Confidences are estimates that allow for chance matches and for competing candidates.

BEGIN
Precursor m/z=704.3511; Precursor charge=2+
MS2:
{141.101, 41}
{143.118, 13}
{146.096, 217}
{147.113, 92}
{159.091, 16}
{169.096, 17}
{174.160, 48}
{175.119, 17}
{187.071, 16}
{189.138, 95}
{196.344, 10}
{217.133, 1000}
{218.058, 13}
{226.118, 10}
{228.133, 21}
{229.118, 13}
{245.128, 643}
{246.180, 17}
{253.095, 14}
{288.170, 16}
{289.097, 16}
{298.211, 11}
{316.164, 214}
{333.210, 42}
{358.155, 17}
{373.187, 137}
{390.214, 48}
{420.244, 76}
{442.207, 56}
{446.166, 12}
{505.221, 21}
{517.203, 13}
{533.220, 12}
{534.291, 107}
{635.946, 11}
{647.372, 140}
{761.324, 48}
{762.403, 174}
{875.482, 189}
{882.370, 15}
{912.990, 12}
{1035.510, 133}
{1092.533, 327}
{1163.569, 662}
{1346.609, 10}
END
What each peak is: 147.113 y1 +K | 246.180 y2 +V | 333.210 y3 +S | 420.244 y4 +S | 534.291 y5 +N | 647.372 y6 +I | 762.403 y7 +D | 875.482 y8 +L | 1035.510 y9 +C[+57.0215] | 1092.533 y10 +G | 1163.569 y11 +A | 245.128 b2 +[+26.0157]-FA | 316.164 b3 +A | 373.187 b4 +G | 533.220 b5 +C[+57.0215] | 761.324 b7 +LD | 146.096 a1 | 217.133 a2 | 288.170 a3 | 505.221 a5 | 218.058 internal-GC[+57.0215] | 228.133 internal-IN | 229.118 internal-LD | 289.097 internal-AGC[+57.0215] | 446.166 internal-GC[+57.0215]LD
Peptide candidates:
1. [+26.0157]-FAAGC[+57.0215]LDINSSVK: 85%
Theoretical neutral mass: 1406.6864 Da | Matched intensity: 90% | Bond coverage: 11 of 12 | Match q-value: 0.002 | Protein match: Propionyl-CoA carboxylase beta chain, mitochondrial (pccb-1, Q20676) | Protein's organism: Caenorhabditis elegans

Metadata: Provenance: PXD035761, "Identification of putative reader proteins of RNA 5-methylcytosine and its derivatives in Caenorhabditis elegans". Source organism: Caenorhabditis elegans. The sample: material: whole worm lysate, RNA bait pulldown; time: gravid adult; medium: NGM plates with E. coli HB101. The peptides result from digestion with trypsin. Data acquired on Q Exactive. These are deconvoluted peaks, so an ion of higher charge, the precursor included, can appear at its 1+ m/z.